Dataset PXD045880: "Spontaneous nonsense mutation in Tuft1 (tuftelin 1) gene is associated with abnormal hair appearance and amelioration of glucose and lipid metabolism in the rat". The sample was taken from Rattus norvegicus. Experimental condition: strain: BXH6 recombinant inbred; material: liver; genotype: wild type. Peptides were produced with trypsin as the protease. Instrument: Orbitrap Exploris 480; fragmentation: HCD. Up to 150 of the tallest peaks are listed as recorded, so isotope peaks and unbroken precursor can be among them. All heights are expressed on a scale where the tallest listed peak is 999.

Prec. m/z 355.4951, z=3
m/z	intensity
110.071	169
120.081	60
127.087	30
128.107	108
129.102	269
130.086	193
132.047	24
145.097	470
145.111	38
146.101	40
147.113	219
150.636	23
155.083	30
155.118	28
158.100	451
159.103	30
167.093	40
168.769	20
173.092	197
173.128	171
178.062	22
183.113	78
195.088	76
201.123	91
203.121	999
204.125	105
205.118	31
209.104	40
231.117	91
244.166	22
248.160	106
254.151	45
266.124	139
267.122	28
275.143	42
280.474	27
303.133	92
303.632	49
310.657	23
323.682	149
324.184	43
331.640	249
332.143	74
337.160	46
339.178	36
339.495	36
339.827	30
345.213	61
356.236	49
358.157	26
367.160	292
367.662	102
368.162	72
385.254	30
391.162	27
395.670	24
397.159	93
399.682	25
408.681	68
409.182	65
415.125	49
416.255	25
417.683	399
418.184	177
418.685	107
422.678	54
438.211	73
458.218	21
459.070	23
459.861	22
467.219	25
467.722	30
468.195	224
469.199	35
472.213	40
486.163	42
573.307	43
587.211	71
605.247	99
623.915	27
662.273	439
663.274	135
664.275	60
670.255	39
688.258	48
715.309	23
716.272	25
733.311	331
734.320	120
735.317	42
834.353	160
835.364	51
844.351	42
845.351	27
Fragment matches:
147.113  y1
248.160  y2
397.159  y3
468.195  y4
605.247  y5
303.133  y5^2
662.273  y6
331.640  y6^2
733.311  y7
367.160  y7^2
834.353  y8
417.683  y8^2
467.219  y9^2
231.117  b2
129.102  y1-H2O
130.086  y1-NH3
715.309  y7-H2O
358.157  y7-H2O^2
408.681  y8-H2O^2
458.218  y9-H2O^2
203.121  a2
145.097  internal-TA-CO
155.083  internal-TA-H2O
167.093  internal-GH-CO
173.092  internal-TA
173.128  internal-VT-CO
183.113  internal-VT-H2O
195.088  internal-GH
201.123  internal-VT
209.104  internal-HA
266.124  internal-AGH
337.160  internal-AGHA
110.071  immonium H
146.101  internal-TA-CO isotope
204.125  a2 isotope
303.632  y5^2 isotope
332.143  y6^2 isotope
367.662  y7^2 isotope
368.162  y7^2 2nd isotope
409.182  y8-H2O^2 isotope
418.184  y8^2 isotope
418.685  y8^2 2nd isotope
467.722  y9^2 isotope
469.199  y4 isotope
663.274  y6 isotope
664.275  y6 2nd isotope
734.320  y7 isotope
735.317  y7 2nd isotope
Sequence: MVTAGHAC[+45.9877]TK
Estimated confidence: 99%
Modifications: methylthio (MMTS) blocking on C8 | Theoretical neutral mass: 1063.4613 Da | Precursor error: +2.0 ppm | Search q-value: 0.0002 | Source protein: Fructose-bisphosphate aldolase (Aldob, F7FHU2) | Measured neutral mass: 1063.463 Da